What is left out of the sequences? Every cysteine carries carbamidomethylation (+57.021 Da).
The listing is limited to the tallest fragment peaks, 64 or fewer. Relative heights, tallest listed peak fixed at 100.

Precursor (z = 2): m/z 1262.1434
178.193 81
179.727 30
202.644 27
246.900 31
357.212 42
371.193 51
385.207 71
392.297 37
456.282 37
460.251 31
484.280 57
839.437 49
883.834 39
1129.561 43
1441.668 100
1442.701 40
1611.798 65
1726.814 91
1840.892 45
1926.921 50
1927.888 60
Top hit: IGDVVLSIDGINAQGMTHLEAQNK
Conf.: 90%
PTMs: none; Explained intensity: 60%; Cleavages seen: 8 of 23; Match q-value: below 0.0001; Protein's organism: Homo sapiens; Order taken from the database: I1-V4, S7-I8, G10-I11, N12-T17, H18-E20, A21-K24
Peaks accounted for: y4 = 460.25; y7 = 839.44; y13 = 1441.67; y15 = 1611.80; y16 = 1726.81; y18 = 1926.92; b4 = 385.21; b5 = 484.28; a4 = 357.21; a5 = 456.28; internal GDVV = 371.19

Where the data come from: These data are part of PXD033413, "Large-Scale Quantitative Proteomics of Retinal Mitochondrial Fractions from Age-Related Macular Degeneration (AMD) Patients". The sample is from Homo sapiens. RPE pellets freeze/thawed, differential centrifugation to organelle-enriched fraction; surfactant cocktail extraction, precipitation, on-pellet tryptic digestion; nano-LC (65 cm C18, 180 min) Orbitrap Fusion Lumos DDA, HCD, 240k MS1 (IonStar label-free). Sample details: material: retinal pigment epithelium, organelle-enriched fraction; clinical group: no AMD (Minnesota Grading System stage 1). Digested with trypsin. Acquisition was done on Orbitrap Fusion Lumos.